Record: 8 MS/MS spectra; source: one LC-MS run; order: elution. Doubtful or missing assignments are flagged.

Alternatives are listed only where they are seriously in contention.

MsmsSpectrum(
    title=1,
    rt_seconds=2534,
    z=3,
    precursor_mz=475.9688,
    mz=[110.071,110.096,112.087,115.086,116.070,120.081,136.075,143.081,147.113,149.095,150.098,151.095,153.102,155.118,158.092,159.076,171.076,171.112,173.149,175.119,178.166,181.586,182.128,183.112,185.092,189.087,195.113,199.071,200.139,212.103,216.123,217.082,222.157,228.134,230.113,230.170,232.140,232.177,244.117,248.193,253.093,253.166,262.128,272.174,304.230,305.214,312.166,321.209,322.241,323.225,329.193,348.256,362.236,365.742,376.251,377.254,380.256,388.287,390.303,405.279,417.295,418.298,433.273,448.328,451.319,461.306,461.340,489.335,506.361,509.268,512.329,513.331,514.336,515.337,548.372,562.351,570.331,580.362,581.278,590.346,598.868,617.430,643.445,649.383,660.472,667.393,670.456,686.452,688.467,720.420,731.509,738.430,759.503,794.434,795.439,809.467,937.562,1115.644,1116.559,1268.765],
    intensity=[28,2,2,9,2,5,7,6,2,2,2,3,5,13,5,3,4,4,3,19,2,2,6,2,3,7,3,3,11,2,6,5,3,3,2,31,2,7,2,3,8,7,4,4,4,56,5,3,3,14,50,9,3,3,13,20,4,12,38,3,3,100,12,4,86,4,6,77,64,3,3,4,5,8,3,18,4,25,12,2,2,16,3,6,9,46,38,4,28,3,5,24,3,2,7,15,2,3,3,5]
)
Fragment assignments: 451.319 y1 +K(+304.21); 580.362 y2 +E; 667.393 y3 +S; 738.430 y4 +A; 809.467 y5 +A; 617.430 b3 +IAK(+304.21); 688.467 b4 +A; 759.503 b5 +A; 380.256 b5(2+); 562.351 y2-18; 649.383 y3-18; 720.420 y4-18; 670.456 b4-18; 660.472 a4; 731.509 a5; 212.103 int. AAS-18; 230.113 int. AAS; 305.214 intact tag
Leading candidate: IAK(+304.21)AASEK(+304.21) (confidence 0.99)
Molecular formula: C51[13C]14H114N12[15N]4O18 | Bonds covered: 5 of 7 | Source protein: Alpha-enolase (Eno1, P17182)

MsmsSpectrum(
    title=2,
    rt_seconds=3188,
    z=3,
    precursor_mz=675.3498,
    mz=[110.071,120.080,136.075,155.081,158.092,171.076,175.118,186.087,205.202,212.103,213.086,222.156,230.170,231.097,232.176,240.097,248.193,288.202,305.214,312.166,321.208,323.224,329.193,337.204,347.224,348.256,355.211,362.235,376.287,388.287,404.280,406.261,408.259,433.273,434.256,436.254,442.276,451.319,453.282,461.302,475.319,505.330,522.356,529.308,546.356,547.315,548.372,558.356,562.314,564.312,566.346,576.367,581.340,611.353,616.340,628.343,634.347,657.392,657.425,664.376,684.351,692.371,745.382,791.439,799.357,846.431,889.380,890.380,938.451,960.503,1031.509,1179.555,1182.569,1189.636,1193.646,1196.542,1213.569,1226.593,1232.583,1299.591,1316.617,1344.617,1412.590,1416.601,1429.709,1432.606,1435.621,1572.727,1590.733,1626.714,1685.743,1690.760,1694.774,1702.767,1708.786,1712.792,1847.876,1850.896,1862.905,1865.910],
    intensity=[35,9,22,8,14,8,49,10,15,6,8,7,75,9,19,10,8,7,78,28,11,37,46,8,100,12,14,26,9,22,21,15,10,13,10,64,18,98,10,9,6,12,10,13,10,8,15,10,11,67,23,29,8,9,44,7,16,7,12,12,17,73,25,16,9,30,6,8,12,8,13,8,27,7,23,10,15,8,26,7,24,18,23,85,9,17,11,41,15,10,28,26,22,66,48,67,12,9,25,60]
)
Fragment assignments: 175.118 y1 +R; 329.193 y3 +PG; 442.276 y4 +L; 529.308 y5 +S; 616.340 y6 +S; 745.382 y7 +E; 846.431 y8 +T; 1031.509 y10 +GQ; 1232.583 y13 +GGS; 436.254 b1 +(+304.21)-M; 564.312 b2 +Q; 692.371 b3 +Q; 791.439 b4 +V; 158.092 y1-17; 312.166 y3-17; 408.259 a1; 664.376 a3; 305.214 intact tag
Leading candidate: (+304.21)-MQQVGGSGQTESSLPGR with an M+1 precursor (confidence 0.90)
Molecular formula: C76[13C]7H140N24[15N]2O30S | Bonds covered: 12 of 16 | Source protein: C-Jun-amino-terminal kinase-interacting protein 3 (Mapk8ip3, Q9ESN9)

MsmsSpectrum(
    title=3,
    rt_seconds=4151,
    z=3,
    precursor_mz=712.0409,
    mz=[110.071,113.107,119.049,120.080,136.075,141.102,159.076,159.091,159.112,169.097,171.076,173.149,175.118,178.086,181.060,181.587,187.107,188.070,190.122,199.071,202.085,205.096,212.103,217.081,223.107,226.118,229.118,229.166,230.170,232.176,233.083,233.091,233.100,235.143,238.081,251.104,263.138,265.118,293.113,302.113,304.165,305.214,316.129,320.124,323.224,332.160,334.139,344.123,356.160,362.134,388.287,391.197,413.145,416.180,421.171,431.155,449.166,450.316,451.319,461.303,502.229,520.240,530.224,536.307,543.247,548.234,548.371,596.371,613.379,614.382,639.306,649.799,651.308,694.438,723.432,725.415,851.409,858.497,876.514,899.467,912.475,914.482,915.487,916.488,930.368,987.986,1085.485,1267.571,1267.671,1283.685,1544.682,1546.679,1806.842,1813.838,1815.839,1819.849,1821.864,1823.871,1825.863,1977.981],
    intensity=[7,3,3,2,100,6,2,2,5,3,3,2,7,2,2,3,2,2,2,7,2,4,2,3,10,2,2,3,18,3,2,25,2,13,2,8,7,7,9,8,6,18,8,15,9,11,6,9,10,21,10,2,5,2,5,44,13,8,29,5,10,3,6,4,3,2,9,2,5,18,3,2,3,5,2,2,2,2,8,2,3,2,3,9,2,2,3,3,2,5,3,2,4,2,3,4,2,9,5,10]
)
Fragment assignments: 451.319 y1 +K(+304.21); 723.432 y4 +SGQ; 1283.685 y9; 651.308 b3 +(+304.21)-GC(+57.02)E; 1085.485 b7; 305.214 intact tag
Leading candidate: (+304.21)-GC(+57.02)EVTPDVNISGQK(+304.21) with a sodium ion in place of a proton (+21.982 Da) (unlocalised) (confidence 0.40)

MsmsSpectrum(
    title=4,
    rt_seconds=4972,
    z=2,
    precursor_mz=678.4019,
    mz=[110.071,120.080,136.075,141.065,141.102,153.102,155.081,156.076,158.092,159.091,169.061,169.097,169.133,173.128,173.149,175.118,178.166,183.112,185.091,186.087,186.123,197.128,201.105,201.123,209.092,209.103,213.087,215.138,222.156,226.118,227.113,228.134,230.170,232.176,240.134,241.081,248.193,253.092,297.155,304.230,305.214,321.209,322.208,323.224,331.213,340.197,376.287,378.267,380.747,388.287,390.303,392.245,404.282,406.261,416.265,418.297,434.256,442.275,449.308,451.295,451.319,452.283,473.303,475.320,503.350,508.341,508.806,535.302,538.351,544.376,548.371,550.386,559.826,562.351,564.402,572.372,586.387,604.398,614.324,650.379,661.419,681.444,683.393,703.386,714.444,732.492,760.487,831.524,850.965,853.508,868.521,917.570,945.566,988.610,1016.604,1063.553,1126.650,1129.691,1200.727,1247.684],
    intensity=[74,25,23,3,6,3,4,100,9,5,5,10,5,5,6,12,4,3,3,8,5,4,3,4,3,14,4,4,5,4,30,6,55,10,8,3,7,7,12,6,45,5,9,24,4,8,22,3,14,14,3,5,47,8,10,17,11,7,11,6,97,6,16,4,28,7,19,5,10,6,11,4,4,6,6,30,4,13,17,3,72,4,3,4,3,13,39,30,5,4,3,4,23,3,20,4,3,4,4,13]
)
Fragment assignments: 156.076 y1 +H; 227.113 y2 +A; 340.197 y3 +L; 404.282 b1 +(+304.21)-V; 503.350 b2 +V; 604.398 b3 +T; 661.419 b4 +G; 760.487 b5 +V; 831.524 b6 +A; 945.566 b7 +N; 1016.604 b8 +A; 1129.691 b9 +L; 1200.727 b10 +A; 209.103 y2-18; 586.387 b3-18; 376.287 a1; 732.492 a5; 917.570 a7; 988.610 a8; 228.134 int. GVA; 110.071 H immonium; 305.214 intact tag
Leading candidate: (+304.21)-VVTGVANALAH (confidence 0.99)
Molecular formula: C54[13C]7H103N15[15N]2O17 | Bonds covered: 10 of 10 | Source protein: Hemoglobin fetal subunit beta (P02081)

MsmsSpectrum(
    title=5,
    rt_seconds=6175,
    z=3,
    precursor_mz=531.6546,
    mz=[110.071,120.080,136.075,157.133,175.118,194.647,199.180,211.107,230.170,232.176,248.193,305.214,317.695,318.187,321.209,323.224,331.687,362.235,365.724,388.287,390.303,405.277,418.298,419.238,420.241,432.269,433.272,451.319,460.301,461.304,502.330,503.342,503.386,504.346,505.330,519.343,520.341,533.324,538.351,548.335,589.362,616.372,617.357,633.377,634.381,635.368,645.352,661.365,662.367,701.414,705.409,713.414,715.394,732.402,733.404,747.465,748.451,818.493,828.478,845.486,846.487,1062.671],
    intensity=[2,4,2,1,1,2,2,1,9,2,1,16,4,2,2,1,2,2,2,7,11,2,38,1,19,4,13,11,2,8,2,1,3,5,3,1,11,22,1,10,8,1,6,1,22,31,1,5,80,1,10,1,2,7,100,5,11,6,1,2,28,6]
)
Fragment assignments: 451.319 y1 +K(+304.21); 520.341 y2 +S(-18.01); 634.381 y3 +N; 317.695 y3(2+); 747.465 y4 +L; 420.241 b1 +(+304.21)-D; 533.324 b2 +L; 662.367 b3 +E; 733.404 b4 +A; 846.487 b5 +L; 502.330 y2-18; 616.372 y3-18; 617.357 y3-17; 365.724 y4-17(2+); 715.394 b4-18; 828.478 b5-18; 505.330 a2; 705.409 a4; 818.493 a5; 305.214 intact tag
Leading candidate: (+304.21)-DLEALLNS(-18.01)K(+304.21) (confidence 0.90)
Molecular formula: C59[13C]14H123N13[15N]4O21 | Bonds covered: 8 of 8 | Source protein: Prelamin-A/C (Lmna, P48678)

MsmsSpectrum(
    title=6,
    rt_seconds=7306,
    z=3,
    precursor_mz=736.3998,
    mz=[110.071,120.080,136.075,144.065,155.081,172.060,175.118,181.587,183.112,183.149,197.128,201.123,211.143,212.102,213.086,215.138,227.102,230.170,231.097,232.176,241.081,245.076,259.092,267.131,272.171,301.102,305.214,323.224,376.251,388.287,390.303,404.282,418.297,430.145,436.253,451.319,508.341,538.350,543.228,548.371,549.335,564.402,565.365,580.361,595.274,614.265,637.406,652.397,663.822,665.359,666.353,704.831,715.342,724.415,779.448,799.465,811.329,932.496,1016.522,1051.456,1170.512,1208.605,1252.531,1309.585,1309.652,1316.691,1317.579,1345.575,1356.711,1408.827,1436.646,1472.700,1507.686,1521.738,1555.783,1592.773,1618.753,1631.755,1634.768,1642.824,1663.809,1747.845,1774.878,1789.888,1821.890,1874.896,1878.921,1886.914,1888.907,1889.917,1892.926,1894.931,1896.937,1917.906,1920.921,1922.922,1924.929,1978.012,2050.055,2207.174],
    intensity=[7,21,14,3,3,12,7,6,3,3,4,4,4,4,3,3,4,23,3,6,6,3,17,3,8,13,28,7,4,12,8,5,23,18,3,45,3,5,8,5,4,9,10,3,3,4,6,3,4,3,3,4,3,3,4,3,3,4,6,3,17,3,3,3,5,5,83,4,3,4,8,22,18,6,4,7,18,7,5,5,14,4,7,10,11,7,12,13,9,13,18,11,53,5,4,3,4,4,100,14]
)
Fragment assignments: 451.319 y1 +K(+304.21); 538.350 y2 +S; 932.496 y6; 1208.605 y8 +FE; 1309.652 y9 +T; 1555.783 y11 +FV; 1642.824 y12 +S; 1789.888 y13 +F; 418.297 b1 +(+304.21)-L; 565.365 b2 +F; 652.397 b3 +S; 799.465 b4 +F; 390.303 a1; 2207.174 precursor; 120.080 F immonium; 305.214 intact tag
Leading candidate: (+304.21)-LFSFVTFESVGESK(+304.21) + a sodium ion in place of a proton (+21.982 Da) (site open) (confidence 0.90)
Source protein: Exportin-5 (Xpo5, Q924C1)

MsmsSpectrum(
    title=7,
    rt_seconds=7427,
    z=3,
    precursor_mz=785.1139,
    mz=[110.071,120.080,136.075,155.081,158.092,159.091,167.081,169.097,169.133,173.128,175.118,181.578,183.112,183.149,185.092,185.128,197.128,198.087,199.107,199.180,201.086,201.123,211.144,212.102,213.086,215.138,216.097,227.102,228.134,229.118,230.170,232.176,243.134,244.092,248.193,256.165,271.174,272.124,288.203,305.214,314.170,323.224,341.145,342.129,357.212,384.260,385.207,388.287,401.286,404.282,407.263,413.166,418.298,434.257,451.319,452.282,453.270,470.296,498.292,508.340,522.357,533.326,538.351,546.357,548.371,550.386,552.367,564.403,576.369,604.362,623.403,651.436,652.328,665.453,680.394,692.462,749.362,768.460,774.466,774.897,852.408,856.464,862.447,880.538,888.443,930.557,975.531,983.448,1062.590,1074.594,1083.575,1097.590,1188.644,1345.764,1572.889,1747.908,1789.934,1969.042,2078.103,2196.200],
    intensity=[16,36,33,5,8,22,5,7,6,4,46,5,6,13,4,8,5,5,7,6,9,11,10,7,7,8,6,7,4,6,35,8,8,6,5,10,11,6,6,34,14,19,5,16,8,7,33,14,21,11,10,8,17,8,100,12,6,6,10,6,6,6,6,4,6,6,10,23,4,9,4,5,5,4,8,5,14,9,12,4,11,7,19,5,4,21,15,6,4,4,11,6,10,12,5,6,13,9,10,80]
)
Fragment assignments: 451.319 y1 +K(+304.21); 564.403 y2 +I; 692.462 y3 +Q; 1345.764 y8; 1572.889 y10 +NL; 452.282 b1 +(+304.21)-F; 680.394 b3 +VE; 1789.934 b12; 120.080 F immonium; 305.214 intact tag
Leading candidate: (+304.21)-FVETNLFLEEIQIK(+304.21) plus a sodium ion in place of a proton (+21.982 Da), site not determined (confidence 0.90)
Source protein: N-terminal kinase-like protein (Scyl1, Q9EQC5)

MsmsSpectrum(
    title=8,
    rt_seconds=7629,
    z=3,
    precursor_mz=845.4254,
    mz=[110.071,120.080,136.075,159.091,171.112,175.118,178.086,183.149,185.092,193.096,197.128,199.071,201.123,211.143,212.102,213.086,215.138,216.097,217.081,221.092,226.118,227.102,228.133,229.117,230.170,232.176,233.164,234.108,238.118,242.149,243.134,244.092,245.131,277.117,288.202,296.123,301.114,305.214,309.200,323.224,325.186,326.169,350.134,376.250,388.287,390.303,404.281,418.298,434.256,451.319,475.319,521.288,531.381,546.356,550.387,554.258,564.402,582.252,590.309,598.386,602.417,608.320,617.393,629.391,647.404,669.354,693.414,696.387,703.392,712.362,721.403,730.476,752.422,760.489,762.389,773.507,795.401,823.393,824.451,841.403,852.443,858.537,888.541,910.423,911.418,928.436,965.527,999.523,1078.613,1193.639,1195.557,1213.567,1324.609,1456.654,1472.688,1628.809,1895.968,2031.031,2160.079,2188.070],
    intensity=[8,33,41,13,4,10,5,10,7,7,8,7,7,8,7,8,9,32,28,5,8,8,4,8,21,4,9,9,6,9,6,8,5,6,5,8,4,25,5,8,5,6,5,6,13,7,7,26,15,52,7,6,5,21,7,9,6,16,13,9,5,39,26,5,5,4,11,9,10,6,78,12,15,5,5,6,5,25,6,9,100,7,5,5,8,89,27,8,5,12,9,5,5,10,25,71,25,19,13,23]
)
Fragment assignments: 234.108 y2 +QS; 928.436 y8; 1213.567 y11 +GLD; 1456.654 y13 +DQ; 434.256 b1 +(+304.21)-E; 521.288 b2 +S; 608.320 b3 +S; 721.403 b4 +L; 852.443 b5 +M; 965.527 b6 +L; 1078.613 b7 +L; 1193.639 b8 +D; 2188.070 b17; 216.097 y2-18; 217.081 y2-17; 910.423 y8-18; 911.418 y8-17; 1195.557 y11-18; 1324.609 y12-17; 590.309 b3-18; 703.392 b4-18; 824.451 a5; 2160.079 a17; 171.112 int. GL; 183.149 int. PL-28; 185.092 int. DP-28; 193.096 int. GY-28; 201.123 int. SL; 211.143 int. PL; 213.086 int. DP; 221.092 int. GY; 229.117 int. LD; 242.149 int. IQ; 244.092 int. DQ; 245.131 int. LM; 301.114 int. DQG; 326.169 int. LDP; 582.252 int. PLGYE(+21.98); 136.075 Y immonium; 305.214 intact tag
Leading candidate: (+304.21)-ESSLMLLDQGLDPLGYEIQS + a sodium ion in place of a proton (+21.982 Da) (site open) (confidence 0.90)
Source protein: Nuclear pore complex protein Nup107 (Nup107, Q8BH74)

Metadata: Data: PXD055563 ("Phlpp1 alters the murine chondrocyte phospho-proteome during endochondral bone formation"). Sample organism: Mus musculus. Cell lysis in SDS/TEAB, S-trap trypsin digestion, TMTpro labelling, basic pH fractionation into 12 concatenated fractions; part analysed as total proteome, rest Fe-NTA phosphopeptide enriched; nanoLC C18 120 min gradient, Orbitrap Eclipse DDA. Sample details: material: chondrocytes; extract: total protein (unenriched); fraction: 10. Digestion enzyme: trypsin.